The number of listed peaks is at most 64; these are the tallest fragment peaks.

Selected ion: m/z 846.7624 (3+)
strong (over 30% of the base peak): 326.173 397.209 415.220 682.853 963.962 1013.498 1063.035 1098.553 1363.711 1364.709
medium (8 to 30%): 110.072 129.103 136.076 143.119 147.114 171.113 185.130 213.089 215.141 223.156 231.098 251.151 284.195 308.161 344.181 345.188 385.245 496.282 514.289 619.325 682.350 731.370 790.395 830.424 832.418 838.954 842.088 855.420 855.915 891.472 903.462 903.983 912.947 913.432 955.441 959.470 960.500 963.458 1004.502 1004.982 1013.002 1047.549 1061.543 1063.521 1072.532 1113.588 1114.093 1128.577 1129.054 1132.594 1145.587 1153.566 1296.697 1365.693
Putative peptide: ETIAVVTDMSQPLGHEVGNANEVK [99%]
Chemical formula: C107H176N30O39S; Precursor error: +8.7 ppm; Share of listed intensity explained: 49%; Cleavages seen: 13 of 23; Protein's organism: Acididesulfobacillus acetoxydans; Observed mass: 2537.265 Da; Order taken from the database: E1-T2, M9-Q11, P12-L13, G14-H15, G18-V23
Explained peaks: 147.114 -> y1, 731.370 -> y7, 830.424 -> y8, 959.470 -> y9, 1153.566 -> y11, 1363.711 -> y13, 682.350 -> y13^2, 855.420 -> y16^2, 912.947 -> y17^2, 963.458 -> y18^2, 1013.002 -> y19^2, 231.098 -> b2, 344.181 -> b3, 415.220 -> b4, 514.289 -> b5, 790.395 -> b15^2, 129.103 -> y1-18, 1145.587 -> y22-18^2, 213.089 -> b2-18, 326.173 -> b3-18, 397.209 -> b4-18, 496.282 -> b5-18, 284.195 -> IAV internal, 385.245 -> TIAV internal, 110.072 -> imm H, 682.853 -> y13^2 isotope, 855.915 -> y16^2 isotope, 1364.709 -> y13 isotope

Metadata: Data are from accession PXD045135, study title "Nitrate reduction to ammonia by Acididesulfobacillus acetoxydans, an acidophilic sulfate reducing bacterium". The sample was obtained from Acididesulfobacillus acetoxydans. Sample conditions: strain: DSM 29876; material: cells; medium: anoxic basal medium with glycerol and yeast extract; time: mid-exponential phase; treatment: nitrate as electron acceptor (20 mM nitrate). Proteolytic enzyme: trypsin. Mass spectrometer Orbitrap Exploris 480, fragmentation HCD.